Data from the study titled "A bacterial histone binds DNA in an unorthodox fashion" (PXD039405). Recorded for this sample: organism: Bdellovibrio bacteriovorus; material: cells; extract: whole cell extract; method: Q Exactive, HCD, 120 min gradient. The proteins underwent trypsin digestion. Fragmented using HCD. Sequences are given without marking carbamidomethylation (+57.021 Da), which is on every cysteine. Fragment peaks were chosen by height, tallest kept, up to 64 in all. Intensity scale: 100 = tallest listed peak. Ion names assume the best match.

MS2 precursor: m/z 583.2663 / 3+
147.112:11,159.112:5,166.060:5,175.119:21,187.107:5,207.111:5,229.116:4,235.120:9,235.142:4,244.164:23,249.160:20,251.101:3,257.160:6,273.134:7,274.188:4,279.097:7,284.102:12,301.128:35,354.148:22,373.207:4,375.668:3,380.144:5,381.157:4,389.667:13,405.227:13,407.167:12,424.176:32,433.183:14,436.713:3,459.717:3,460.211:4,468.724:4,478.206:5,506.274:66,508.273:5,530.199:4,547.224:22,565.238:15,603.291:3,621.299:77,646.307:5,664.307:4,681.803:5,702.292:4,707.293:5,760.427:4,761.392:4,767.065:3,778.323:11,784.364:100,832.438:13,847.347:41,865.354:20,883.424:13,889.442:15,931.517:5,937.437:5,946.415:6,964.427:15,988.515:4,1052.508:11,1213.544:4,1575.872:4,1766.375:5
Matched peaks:
175.12: y1 +R
274.19: y2 +V
405.23: y3 +M
506.27: y4 +T
621.30: y5 +D
784.36: y6 +Y
883.42: y7 +V
1213.54: y11
301.13: b2 +YH
707.29: b6
354.15: b6(2+)
778.32: b7 +A
389.67: b7(2+)
865.35: b8 +S
433.18: b8(2+)
964.43: b9 +V
257.16: y2-NH3
603.29: y5-H2O
847.35: b8-H2O
424.18: b8-H2O(2+)
946.42: b9-H2O
273.13: a2
159.11: int(SV-CO)
187.11: int(SV)
235.12: int(HP)
251.10: int(YD-CO)
279.10: int(YD)
380.14: int(YDT)
407.17: int(PHGD)
478.21: int(PHGDA)
565.24: int(PHGDAS)
Proposed peptide: YHPHGDASVYDTMVR - 99%
PTMs: none; Molecular formula: C76H110N22O24S; Mass error: -0.8 ppm; Matched intensity: 72%; Backbone bonds with an ion: 11 of 14; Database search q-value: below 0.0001; Protein's organism: Bdellovibrio bacteriovorus